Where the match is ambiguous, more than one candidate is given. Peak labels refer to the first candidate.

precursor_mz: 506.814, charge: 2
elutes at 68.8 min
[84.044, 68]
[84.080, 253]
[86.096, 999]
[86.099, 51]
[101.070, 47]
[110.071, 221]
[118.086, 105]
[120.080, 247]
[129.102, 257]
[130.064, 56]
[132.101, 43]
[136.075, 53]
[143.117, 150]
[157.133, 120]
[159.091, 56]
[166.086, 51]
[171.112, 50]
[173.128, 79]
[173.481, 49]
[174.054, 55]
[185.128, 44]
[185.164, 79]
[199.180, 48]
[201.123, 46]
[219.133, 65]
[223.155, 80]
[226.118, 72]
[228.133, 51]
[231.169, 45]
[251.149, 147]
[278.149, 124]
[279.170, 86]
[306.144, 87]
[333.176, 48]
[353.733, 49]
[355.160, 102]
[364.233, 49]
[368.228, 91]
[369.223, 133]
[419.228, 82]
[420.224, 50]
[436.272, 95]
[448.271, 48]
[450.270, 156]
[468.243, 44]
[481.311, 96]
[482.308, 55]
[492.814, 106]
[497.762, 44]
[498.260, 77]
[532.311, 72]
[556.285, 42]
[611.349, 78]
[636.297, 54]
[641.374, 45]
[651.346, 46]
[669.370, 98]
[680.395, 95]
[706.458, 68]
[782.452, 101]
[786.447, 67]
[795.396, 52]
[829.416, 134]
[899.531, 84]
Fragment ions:
y1 +V 118.086
y2 +L 231.169
y3 +H 368.228
y4 +L 481.311
b3 +SAF 306.144
b4 +L 419.228
b5 +I 532.311
b7 +LH 782.452
b8++ +L 448.271
a3 278.149
int ILH 364.233
imm L/I 86.096
imm H 110.071
imm F 120.080
Peptide candidates: {"SAFLILHLV": 0.99}
PTMs: none | Intensity explained: 37% | Bond coverage: 6 of 8 | Protein: Transforming growth factor beta-2 proprotein (TGFB2, P61812) | Protein positions: 7-15 | Precursor neutral mass: 1011.613 Da | Order not shown by the fragments: S1-F3

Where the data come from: This sample is of Homo sapiens origin. Recorded for this sample: run type: fraction series; strain: SK-N-MC expressing HLA-A*02:01; material: cells; health: Ewing sarcoma; treatment: interferon gamma; dose: 100 IU/mL; time: 24 h; extract: HLA class I peptides (bb7.2 immunoprecipitation); fraction: 7. Digestion protocol: none (no protease). Recorded with HCD fragmentation (instrument: Orbitrap Fusion).